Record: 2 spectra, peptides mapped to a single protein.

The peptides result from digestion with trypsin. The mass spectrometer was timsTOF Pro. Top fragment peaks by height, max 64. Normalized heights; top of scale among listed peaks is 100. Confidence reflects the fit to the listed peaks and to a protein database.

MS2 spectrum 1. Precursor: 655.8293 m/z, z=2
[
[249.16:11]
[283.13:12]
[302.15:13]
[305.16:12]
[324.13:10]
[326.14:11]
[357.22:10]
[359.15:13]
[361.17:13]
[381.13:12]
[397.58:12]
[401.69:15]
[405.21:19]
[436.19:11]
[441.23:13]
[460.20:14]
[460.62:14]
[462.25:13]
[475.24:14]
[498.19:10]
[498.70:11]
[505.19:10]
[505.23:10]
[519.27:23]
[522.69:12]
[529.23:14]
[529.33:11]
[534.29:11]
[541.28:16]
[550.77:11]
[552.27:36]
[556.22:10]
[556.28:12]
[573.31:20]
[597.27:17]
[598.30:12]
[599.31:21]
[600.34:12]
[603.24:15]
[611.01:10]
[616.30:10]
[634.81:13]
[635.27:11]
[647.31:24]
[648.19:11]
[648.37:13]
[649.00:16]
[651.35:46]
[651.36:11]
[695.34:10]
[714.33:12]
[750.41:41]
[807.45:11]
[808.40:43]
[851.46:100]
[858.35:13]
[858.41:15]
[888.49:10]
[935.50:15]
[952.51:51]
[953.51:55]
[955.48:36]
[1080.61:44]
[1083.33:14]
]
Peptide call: DDKTTVVFTER
Estimated confidence: very strong, 99%
Close rivals: nothing close
Peak identities:
| m/z | ion |
|---|---|
| 359.15 | b3 |
| 405.21 | y3 |
| 460.20 | b4 |
| 552.27 | y4 |
| 647.31 | p-NH3++ |
| 651.35 | y5 |
| 750.41 | y6 |
| 851.46 | y7 |
| 935.50 | y8-NH3 |
| 952.51 | y8 |
| 1080.61 | y9 |

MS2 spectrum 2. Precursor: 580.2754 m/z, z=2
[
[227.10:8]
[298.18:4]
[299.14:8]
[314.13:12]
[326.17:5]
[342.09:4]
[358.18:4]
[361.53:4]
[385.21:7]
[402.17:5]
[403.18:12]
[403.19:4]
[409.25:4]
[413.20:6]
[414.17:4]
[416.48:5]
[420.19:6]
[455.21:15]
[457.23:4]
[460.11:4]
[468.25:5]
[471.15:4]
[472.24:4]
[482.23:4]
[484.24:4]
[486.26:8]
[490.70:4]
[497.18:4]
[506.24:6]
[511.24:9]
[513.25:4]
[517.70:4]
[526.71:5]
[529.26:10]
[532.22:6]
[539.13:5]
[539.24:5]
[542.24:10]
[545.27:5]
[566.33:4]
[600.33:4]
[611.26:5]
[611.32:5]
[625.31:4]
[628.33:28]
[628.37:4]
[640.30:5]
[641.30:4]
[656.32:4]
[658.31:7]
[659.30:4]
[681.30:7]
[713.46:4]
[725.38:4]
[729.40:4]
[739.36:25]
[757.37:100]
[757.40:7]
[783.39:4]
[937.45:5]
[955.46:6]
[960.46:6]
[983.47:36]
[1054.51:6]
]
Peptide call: KSSPEVEPEAS
Estimated confidence: very strong, 99%
Close rivals: nothing close
Peak identities:
| m/z | ion |
|---|---|
| 227.10 | int. PE |
| 314.13 | int. SPE |
| 326.17 | int. PEV |
| 403.18 | y4 |
| 413.20 | int. SPEV |
| 455.21 | int. PEVE |
| 511.24 | b5-H2O |
| 529.26 | b5 |
| 532.22 | y5 |
| 628.33 | b6 |
| 681.30 | int. PEVEPE |
| 739.36 | b7-H2O |
| 757.37 | b7 |
| 983.47 | b9 |
| 1054.51 | b10 |

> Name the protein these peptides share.
Saxitoxin and tetrodotoxin-binding protein 1-like (LOC116064680, A0A8C9ZCQ8, Sander lucioperca).

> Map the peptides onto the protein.
DDKTTVVFTER (77-87), KSSPEVEPEAS (771-781).

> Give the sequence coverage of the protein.
22 of 781 residues, which is 3%.